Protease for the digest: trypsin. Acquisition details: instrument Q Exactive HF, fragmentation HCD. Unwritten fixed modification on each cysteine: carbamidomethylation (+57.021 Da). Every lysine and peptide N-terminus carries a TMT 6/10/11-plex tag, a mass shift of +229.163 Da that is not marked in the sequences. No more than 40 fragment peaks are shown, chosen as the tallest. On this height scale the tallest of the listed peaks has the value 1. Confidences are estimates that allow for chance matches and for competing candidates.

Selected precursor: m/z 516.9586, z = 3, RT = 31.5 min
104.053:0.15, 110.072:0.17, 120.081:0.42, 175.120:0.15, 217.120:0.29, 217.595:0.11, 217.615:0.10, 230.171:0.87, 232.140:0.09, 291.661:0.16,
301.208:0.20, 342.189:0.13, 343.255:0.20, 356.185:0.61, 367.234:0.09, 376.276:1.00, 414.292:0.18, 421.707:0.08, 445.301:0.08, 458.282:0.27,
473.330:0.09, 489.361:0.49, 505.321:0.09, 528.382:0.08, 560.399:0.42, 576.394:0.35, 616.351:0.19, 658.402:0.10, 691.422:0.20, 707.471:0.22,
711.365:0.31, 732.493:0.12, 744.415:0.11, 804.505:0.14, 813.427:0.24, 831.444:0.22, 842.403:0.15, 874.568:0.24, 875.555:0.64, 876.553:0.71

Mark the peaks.
376.276 (y1) | 489.361 (y2) | 560.399 (y3) | 707.471 (y4) | 367.234 (b1) | 291.661 (b3²⁺) | 711.365 (b4) | 356.185 (b4²⁺) | 842.403 (b5) | 421.707 (b5²⁺) | 104.053 (M immonium) | 110.072 (H immonium) | 120.081 (F immonium) | 230.171 (cleaved tag)

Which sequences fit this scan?
HTNEMFAIK 99%

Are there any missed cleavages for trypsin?
None present.

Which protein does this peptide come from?
Serine/threonine-protein kinase N2 (Pkn2, O08874), residues 679 to 687.